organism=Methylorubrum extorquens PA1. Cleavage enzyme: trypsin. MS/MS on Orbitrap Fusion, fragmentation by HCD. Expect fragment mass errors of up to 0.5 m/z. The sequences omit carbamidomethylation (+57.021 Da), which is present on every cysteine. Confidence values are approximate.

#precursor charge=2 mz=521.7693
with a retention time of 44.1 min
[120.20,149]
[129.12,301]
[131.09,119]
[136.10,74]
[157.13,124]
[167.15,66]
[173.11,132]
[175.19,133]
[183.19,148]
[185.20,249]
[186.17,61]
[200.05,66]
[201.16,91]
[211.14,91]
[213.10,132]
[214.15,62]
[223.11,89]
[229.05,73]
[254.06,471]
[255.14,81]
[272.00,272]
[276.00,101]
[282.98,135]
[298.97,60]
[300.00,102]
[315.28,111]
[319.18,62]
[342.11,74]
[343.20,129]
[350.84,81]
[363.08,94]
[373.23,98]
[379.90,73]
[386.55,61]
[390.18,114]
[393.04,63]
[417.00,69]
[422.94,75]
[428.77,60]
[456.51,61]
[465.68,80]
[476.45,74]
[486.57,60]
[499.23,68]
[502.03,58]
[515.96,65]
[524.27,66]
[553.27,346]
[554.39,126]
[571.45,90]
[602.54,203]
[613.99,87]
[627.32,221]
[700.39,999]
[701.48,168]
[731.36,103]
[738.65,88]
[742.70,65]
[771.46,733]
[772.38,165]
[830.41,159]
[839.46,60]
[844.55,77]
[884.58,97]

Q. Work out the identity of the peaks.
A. 175.19 -> y1, 390.18 -> y3, 553.27 -> y4, 700.39 -> y5, 350.84 -> y5²⁺, 771.46 -> y6, 884.58 -> y7, 343.20 -> b4, 157.13 -> y1-H2O, 373.23 -> y3-NH3, 254.06 -> b3-H2O, 131.09 -> a2, 120.20 -> Imm-F, 136.10 -> Imm-Y, 554.39 -> y4+i, 701.48 -> y5+i, 772.38 -> y6+i

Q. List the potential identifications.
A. ASLAFYNTR
Match confidence: high, 99%

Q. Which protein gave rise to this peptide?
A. cysteine desulfurase (KEC54_06695, A0AAX3WM19), residues 650 to 658 (other genes whose proteins hold it: 1).